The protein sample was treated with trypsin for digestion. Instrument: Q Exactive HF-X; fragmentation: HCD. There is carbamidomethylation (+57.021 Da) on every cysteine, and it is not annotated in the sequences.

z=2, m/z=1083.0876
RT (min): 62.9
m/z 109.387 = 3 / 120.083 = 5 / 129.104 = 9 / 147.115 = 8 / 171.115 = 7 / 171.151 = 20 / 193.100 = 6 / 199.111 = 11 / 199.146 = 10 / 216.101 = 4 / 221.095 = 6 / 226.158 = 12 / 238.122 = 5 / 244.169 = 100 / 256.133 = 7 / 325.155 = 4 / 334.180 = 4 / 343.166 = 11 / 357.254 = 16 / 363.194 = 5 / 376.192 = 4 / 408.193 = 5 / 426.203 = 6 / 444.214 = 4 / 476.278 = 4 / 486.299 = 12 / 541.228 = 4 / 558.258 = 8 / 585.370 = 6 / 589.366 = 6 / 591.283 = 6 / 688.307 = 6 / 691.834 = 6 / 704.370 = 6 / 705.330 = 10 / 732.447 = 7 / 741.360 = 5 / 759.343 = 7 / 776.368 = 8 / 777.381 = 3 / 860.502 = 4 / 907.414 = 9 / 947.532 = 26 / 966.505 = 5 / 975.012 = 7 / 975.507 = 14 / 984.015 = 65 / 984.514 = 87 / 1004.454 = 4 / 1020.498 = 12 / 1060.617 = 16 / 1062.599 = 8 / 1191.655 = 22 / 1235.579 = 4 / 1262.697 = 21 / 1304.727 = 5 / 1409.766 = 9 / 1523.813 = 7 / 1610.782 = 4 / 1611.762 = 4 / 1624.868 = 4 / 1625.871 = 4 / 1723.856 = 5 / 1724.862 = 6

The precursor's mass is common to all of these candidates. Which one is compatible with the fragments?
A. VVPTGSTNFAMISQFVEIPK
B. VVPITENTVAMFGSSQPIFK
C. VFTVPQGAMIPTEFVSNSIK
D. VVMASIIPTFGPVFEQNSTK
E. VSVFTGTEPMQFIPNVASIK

Select A (VVPTGSTNFAMISQFVEIPK). b and y ions matched to peaks: 15 for A, 3 for B, 1 for C, 3 for D and 1 for E.

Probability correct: 99%
Fragment matches:
m/z 147.115: y1
m/z 244.169: y2
m/z 357.254: y3
m/z 486.299: y4
m/z 585.370: y5
m/z 860.502: y7
m/z 947.532: y8
m/z 1060.617: y9
m/z 1191.655: y10
m/z 1262.697: y11
m/z 1409.766: y12
m/z 1523.813: y13
m/z 1624.868: y14
m/z 984.015: y18(2+)
m/z 199.146: b2
m/z 129.104: y1-H2O
m/z 226.158: y2-H2O
m/z 975.012: y18-H2O(2+)
m/z 975.507: y18-NH3(2+)
m/z 171.151: a2
m/z 171.115: int. PT-CO
m/z 199.111: int. PT
m/z 216.101: int. TN
m/z 238.122: int. PTG-H2O
m/z 256.133: int. PTG
m/z 343.166: int. PTGS
m/z 376.192: int. FVE
m/z 444.214: int. PTGST
m/z 558.258: int. PTGSTN
m/z 120.083: imm(F)
m/z 984.514: y18(2+) iso1
m/z 1625.871: y14 iso1
Probable co-eluting peptide: GYLSQYMVTDNDKMEAVLENPYVLITDK (3+, m/z 1083.87): b2 221.095, b3 334.180, y3 363.194, y4 476.278, y5 589.366, y9 1062.599, y11 1304.727